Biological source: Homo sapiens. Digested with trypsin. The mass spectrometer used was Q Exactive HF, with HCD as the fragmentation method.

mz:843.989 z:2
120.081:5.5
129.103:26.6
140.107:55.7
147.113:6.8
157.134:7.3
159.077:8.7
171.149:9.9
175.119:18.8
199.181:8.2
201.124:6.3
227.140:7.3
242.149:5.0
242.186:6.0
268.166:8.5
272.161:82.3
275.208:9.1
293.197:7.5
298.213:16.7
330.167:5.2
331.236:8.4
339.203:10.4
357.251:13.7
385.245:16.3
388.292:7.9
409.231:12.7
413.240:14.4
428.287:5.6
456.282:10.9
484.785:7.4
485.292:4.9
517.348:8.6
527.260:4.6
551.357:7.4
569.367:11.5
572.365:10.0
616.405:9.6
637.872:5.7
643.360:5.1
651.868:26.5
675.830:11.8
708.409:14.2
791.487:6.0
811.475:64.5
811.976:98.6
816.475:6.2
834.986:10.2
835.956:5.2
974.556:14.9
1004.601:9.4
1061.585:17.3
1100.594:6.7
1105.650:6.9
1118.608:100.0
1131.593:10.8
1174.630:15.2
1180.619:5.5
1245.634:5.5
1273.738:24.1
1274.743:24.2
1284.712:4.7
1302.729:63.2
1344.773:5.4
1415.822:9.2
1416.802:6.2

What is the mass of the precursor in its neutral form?
1685.963 Da, from (m/z − 1.00728) × 2.

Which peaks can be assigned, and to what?
y11 = 1118.608, b3 = 272.161, y12 = 1302.729, y1-H2O = 129.103, y12^2 = 651.868, y10 = 1061.585, internal IK[Propionyl] = 298.213, b4 = 385.245, y9 = 974.556, y13^2 = 708.409, a4 = 357.251, b5 = 569.367, precursor-H2O^2 = 834.986, y5 = 616.405, y13 = 1415.822, y2 = 275.208, b2 = 159.077, y3 = 388.292, b5-H2O = 551.357, y1 = 147.113, y11-H2O = 1100.594, internal LK = 242.186, y12-NH3^2 = 643.360, internal K[Propionyl]G = 242.149, y12-H2O = 1284.712

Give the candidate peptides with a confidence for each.
TGLIK[Propionyl]GSGTAEVELKK (prob. 90%)

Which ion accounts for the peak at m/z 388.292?
Identity of m/z 388.292: y3 - the last 3 residues (LKK), charge 1+.

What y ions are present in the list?
y1, y2, y3, y5, y9, y10, y11, y12 and y13.

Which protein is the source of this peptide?
Pyruvate kinase PKM (PKM, P14618), residues 121 to 136.

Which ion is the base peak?
m/z 1118.608 corresponds to y11, i.e. the last 11 residues (GSGTAEVELKK), charge 1+.